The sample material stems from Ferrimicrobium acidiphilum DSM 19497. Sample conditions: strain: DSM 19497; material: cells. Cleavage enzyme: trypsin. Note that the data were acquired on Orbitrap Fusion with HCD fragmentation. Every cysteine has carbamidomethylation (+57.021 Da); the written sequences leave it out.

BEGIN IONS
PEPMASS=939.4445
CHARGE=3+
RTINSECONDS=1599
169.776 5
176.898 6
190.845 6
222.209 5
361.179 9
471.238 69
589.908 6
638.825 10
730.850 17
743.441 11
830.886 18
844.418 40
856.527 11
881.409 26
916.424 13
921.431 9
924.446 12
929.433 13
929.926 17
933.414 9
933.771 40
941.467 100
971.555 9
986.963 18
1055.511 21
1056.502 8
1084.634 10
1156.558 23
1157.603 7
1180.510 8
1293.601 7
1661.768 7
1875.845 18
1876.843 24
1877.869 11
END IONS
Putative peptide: GVEVGDSLVEEQM[Oxidation]IDQCQHLLDTGK, 0.30
Observed mass: 2815.312 Da
Ions assigned: y15++ = 916.424, precursor-NH3+++ = 933.771